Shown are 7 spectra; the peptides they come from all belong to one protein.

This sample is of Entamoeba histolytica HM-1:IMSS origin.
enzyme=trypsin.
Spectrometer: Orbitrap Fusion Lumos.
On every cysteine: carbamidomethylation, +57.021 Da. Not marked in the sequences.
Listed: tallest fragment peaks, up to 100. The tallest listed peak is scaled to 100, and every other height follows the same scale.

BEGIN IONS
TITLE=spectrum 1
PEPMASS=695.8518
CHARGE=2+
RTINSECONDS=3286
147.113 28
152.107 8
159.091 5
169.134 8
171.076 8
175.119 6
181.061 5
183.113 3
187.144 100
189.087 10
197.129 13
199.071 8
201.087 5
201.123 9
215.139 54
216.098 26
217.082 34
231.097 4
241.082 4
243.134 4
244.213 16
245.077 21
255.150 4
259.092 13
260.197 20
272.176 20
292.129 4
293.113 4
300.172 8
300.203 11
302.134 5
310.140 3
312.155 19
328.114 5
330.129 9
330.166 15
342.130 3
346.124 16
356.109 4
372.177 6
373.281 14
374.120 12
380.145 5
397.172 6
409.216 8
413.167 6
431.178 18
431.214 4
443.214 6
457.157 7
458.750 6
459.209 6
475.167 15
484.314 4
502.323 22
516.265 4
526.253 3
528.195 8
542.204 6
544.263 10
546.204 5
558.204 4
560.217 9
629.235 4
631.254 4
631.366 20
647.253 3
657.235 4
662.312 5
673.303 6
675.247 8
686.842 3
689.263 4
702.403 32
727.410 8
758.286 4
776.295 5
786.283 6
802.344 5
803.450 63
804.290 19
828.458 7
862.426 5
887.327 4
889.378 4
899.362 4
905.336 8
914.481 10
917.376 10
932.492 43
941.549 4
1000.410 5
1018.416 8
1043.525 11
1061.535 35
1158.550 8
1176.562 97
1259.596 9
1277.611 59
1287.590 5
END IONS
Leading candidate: ITDEETAEEIIK (confident)
Labelled peaks: y1 = 147.113, y2 = 260.197, y3 = 373.281, y4 = 502.323, y5 = 631.366, y6 = 702.403, y7 = 803.450, y8 = 932.492, y9 = 1061.535, y10 = 1176.562, y11 = 1277.611, b2 = 215.139, b3 = 330.166, b4 = 459.209, b8 = 889.378, b9 = 1018.416, y4-H2O = 484.314, y8-H2O = 914.481, y9-H2O = 1043.525, y10-H2O = 1158.550, y11-H2O = 1259.596, b2-H2O = 197.129, b3-H2O = 312.155, b9-H2O = 1000.410, a2 = 187.144, a4 = 431.214, prec-H2O^2 = 686.842, int(TD-CO) = 189.087, int(TD-H2O) = 199.071, int(AE) = 201.087, int(TD) = 217.082, int(ET) = 231.097, int(EE-H2O) = 241.082, int(EI) = 243.134, int(DE) = 245.077, int(EE) = 259.092, int(ETA) = 302.134, int(TDE-H2O) = 328.114, int(AEE) = 330.129, int(TDE) = 346.124, int(DEE-H2O) = 356.109, int(EEI) = 372.177, int(DEE) = 374.120, int(EETA) = 431.178, int(AEEI) = 443.214, int(TDEE) = 475.167

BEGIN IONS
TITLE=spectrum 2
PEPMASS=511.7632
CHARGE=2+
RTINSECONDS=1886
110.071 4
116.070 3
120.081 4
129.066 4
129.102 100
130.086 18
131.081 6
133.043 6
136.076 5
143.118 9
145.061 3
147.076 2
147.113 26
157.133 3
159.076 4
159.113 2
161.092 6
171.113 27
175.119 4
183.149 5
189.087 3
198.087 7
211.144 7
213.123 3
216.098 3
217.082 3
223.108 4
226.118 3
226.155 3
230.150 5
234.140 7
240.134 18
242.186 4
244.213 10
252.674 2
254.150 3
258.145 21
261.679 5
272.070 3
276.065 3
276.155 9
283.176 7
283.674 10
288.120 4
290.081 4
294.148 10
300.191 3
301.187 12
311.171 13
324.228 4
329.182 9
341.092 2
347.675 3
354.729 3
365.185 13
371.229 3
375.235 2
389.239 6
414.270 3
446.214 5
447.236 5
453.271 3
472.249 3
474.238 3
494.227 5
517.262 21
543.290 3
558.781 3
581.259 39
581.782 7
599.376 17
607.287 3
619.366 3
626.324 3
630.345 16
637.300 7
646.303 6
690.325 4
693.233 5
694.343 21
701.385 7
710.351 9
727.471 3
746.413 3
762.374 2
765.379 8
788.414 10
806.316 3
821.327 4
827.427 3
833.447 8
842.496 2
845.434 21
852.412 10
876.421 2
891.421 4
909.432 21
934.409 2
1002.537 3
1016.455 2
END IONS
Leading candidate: LGSAISEAM[+15.9949]K (confident)
Labelled peaks: y1 = 147.113, y2 = 294.148, y3 = 365.185, y4 = 494.227, y5 = 581.259, y6 = 694.343, y6^2 = 347.675, y7 = 765.379, y8 = 852.412, y9 = 909.432, b2 = 171.113, b3 = 258.145, b4 = 329.182, y1-H2O = 129.102, y1-NH3 = 130.086, y5-CH4SO = 517.262, y6-CH4SO = 630.345, y7-CH4SO = 701.385, y8-CH4SO = 788.414, y9-CH4SO = 845.434, y9-H2O = 891.421, y9-H2O^2 = 446.214, b3-H2O = 240.134, b4-H2O = 311.171, a2 = 143.118, a3 = 230.150, a4 = 301.187, int(GSA-H2O) = 198.087, int(GSA) = 216.098, int(SEA) = 288.120

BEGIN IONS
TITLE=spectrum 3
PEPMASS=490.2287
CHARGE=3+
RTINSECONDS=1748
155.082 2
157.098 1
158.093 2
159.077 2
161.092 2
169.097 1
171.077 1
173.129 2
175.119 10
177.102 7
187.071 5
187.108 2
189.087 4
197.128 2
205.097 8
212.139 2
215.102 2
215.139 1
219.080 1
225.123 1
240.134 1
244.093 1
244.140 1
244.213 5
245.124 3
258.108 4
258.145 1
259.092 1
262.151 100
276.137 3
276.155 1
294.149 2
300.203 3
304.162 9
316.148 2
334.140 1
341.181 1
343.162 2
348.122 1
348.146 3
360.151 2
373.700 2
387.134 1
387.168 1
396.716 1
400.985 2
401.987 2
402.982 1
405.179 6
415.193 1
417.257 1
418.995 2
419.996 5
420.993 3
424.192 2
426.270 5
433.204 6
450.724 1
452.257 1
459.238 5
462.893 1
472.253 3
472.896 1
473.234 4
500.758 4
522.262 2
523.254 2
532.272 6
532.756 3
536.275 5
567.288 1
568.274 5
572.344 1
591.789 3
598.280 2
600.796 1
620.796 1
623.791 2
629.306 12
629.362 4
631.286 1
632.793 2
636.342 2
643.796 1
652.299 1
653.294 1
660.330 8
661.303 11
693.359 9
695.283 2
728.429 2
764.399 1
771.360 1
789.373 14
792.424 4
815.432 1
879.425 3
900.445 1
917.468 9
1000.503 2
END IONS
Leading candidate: FGEAM[+15.9949]KEQVEER (confident)
Labelled peaks: y1 = 175.119, y2 = 304.162, y3 = 433.204, y4 = 532.272, y5 = 660.330, y6 = 789.373, y7 = 917.468, y7^2 = 459.238, y8^2 = 532.756, y9^2 = 568.274, y10^2 = 632.793, y11^2 = 661.303, b2 = 205.097, b3 = 334.140, b4 = 405.179, y1-NH3 = 158.093, y3-H2O = 415.193, y6-H2O = 771.360, y7-NH3 = 900.445, y7-NH3^2 = 450.724, y8-CH4SO = 1000.503, y8-CH4SO^2 = 500.758, y9-CH4SO^2 = 536.275, y10-CH4SO^2 = 600.796, y10-H2O^2 = 623.791, y11-CH4SO^2 = 629.306, y11-H2O^2 = 652.299, b4-H2O = 387.168, a2 = 177.102, int(GEA) = 258.108, int(EAM[+15.9949]) = 348.122

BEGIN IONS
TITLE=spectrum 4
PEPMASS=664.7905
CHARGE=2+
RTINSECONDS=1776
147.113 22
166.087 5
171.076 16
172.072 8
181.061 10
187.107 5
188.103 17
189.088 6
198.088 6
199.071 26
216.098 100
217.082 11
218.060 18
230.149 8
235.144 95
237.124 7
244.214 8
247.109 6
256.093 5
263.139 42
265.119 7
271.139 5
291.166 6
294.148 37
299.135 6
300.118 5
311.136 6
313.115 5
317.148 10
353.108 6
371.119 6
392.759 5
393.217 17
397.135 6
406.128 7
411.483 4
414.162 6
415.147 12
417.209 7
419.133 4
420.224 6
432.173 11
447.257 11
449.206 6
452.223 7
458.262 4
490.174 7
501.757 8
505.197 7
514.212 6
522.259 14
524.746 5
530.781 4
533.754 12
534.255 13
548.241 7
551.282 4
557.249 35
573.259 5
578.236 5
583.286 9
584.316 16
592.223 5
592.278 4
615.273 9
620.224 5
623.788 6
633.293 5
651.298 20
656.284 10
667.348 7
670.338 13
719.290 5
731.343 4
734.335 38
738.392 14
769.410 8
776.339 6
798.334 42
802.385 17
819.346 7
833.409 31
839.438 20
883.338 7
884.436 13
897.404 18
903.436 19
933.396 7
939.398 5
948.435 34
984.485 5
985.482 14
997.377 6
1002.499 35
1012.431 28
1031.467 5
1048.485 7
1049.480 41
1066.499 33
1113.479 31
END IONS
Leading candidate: TNTDVM[+15.9949]EEVM[+15.9949]K (confident)
Labelled peaks: y1 = 147.113, y2 = 294.148, y3 = 393.217, y4 = 522.259, y5 = 651.298, y6 = 798.334, y7 = 897.404, y7^2 = 449.206, y8 = 1012.431, y9 = 1113.479, y9^2 = 557.249, b2 = 216.098, b3 = 317.148, b4 = 432.173, y2-CH4SO = 230.149, y4-CH4SO = 458.262, y5-H2O = 633.293, y6-CH4SO = 734.335, y7-CH4SO = 833.409, y7-CH4SO^2 = 417.209, y8-CH4SO = 948.435, y9-CH4SO = 1049.480, y9-H2O^2 = 548.241, b2-H2O = 198.088, b2-NH3 = 199.071, b3-H2O = 299.135, b3-NH3 = 300.118, b4-H2O = 414.162, b4-NH3 = 415.147, b5-NH3 = 514.212, a2 = 188.103, int(M[+15.9949]EE) = 406.128, int(VM[+15.9949]EE) = 505.197
Likely interfering peptide: YVYTAM[+15.9949]HGVGSK, charge 2, m/z 664.82; its peaks: b2 = 263.139, y3 = 291.166, y5 = 447.257, y6 = 584.316, y8 = 802.385, y9 = 903.436, b8 = 939.398, y10 = 1066.499

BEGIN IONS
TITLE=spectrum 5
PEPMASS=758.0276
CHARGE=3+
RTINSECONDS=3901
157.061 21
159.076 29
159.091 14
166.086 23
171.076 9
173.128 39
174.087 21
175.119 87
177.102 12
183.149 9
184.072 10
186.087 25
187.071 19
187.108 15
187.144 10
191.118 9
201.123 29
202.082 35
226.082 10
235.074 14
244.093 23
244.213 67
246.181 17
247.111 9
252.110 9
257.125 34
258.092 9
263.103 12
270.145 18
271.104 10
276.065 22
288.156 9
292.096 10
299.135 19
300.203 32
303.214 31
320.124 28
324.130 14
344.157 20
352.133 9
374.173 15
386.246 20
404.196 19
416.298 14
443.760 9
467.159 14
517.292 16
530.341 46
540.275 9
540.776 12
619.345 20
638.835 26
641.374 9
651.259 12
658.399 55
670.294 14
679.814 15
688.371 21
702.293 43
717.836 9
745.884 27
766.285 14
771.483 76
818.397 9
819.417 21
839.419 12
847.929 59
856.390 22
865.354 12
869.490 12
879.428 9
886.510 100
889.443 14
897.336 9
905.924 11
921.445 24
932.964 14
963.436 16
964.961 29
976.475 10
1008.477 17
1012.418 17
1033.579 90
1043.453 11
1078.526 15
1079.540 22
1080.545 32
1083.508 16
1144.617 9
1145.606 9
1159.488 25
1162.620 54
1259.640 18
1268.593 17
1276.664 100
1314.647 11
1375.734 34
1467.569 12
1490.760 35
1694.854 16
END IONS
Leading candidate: AANSSM[+15.9949]GFDVNEFDLQNIKR (confident)
Labelled peaks: y1 = 175.119, y2 = 303.214, y3 = 416.298, y4 = 530.341, y5 = 658.399, y6 = 771.483, y6^2 = 386.246, y7 = 886.510, y7^2 = 443.760, y8 = 1033.579, y8^2 = 517.292, y9 = 1162.620, y10 = 1276.664, y10^2 = 638.835, y11 = 1375.734, y11^2 = 688.371, y12 = 1490.760, y12^2 = 745.884, y13^2 = 819.417, y14 = 1694.854, y14^2 = 847.929, y15^2 = 921.445, y16^2 = 964.961, y17^2 = 1008.477, b3 = 257.125, b4 = 344.157, b9 = 897.336, y5-NH3 = 641.374, y7-NH3 = 869.490, y9-H2O = 1144.617, y10-NH3 = 1259.640, y14-NH3^2 = 839.419, y15-CH4SO^2 = 889.443, y16-CH4SO^2 = 932.964, y17-CH4SO^2 = 976.475, int(NS-CO) = 174.087, int(NS-H2O) = 184.072, int(AN) = 186.087, int(NS) = 202.082, int(NE-H2O) = 226.082, int(SM[+15.9949]) = 235.074, int(NE) = 244.093, int(FD) = 263.103, int(SM[+15.9949]G) = 292.096, int(GFD) = 320.124, int(M[+15.9949]GF) = 352.133, int(M[+15.9949]GFD) = 467.159

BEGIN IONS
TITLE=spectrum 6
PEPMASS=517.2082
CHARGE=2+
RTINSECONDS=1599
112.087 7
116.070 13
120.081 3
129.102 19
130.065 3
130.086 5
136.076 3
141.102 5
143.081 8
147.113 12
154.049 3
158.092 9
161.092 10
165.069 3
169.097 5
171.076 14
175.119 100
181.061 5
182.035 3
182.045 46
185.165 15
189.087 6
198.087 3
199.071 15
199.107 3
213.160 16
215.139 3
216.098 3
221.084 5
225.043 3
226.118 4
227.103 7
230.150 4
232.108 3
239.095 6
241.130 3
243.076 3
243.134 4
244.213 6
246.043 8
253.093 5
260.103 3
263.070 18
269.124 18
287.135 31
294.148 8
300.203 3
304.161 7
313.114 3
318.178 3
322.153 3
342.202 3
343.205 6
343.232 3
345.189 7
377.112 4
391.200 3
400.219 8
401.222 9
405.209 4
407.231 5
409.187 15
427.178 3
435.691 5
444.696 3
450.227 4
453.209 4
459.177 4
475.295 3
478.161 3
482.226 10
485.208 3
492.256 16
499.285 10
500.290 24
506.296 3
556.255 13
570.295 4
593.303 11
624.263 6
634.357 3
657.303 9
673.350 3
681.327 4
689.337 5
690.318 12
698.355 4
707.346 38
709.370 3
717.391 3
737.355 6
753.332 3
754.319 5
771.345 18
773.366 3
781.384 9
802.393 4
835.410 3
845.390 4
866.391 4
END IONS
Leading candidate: DM[+15.9949]NTFSM[+15.9949]R (confident)
Labelled peaks: y1 = 175.119, y2 = 322.153, y3 = 409.187, y4 = 556.255, y5 = 657.303, y6 = 771.345, b2 = 263.070, b3 = 377.112, b4 = 478.161, y1-NH3 = 158.092, y3-CH4SO = 345.189, y4-CH4SO = 492.256, y5-CH4SO = 593.303, y6-CH4SO = 707.346, y6-H2O = 753.332, y6-NH3 = 754.319, b2-CH4SO = 199.071, b3-CH4SO = 313.114, prec-CH4SO^2 = 485.208, imm R-NH3 = 112.087, imm F = 120.081
Likely interfering peptide: STM[+15.9949]QYIM[+15.9949]K, charge 2, m/z 517.24; its peaks: y1 = 147.113, b2 = 189.087, y2 = 294.148, y3 = 407.231, y4 = 570.295, y5 = 698.355, y6 = 845.390

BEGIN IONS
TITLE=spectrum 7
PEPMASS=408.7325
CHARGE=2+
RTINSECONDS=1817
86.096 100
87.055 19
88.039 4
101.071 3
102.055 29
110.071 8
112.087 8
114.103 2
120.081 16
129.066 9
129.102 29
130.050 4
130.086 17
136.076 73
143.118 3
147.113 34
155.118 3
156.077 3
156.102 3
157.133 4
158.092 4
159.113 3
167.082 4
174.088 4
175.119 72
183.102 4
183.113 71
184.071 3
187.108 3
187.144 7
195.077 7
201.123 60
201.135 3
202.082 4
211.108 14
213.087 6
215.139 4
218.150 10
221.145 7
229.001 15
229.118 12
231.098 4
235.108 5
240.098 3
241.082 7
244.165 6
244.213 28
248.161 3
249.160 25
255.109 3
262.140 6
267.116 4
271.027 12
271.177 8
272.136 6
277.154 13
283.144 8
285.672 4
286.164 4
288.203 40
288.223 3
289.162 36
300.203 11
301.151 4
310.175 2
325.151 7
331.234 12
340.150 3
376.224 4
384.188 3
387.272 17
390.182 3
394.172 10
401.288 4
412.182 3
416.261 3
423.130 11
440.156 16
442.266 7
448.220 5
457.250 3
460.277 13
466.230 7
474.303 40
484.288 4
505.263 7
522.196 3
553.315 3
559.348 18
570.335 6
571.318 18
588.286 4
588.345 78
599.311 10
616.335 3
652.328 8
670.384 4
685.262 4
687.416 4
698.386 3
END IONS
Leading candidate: EVNSVIR (confident)
Labelled peaks: y1 = 175.119, y2 = 288.203, y3 = 387.272, y4 = 474.303, y5 = 588.345, y6 = 687.416, b2 = 229.118, y1-NH3 = 158.092, y2-NH3 = 271.177, y5-H2O = 570.335, y5-NH3 = 571.318, y5-H2O^2 = 285.672, y5-NH3^2 = 286.164, y6-NH3 = 670.384, b2-H2O = 211.108, b3-H2O = 325.151, b4-H2O = 412.182, a1 = 102.055, a2 = 201.123, int(SV-CO) = 159.113, int(NS-CO) = 174.088, int(NS-H2O) = 184.071, int(SV) = 187.108, int(NS) = 202.082, int(VNS) = 301.151, imm L/I = 86.096, imm N = 87.055, imm R-NH3 = 112.087

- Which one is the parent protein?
  Nucleolar protein 56 (EHI_122740, C4M5N2).

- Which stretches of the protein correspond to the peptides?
  LGSAISEAMK (94-103), EVNSVIR (111-117), DMNTFSMR (175-182), ITDEETAEEIIK (229-240), AANSSMGFDVNEFDLQNIKR (241-260), FGEAMKEQVEER (387-398), TNTDVMEEVMK (410-420).

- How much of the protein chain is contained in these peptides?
  80 of 453 residues; coverage 18%.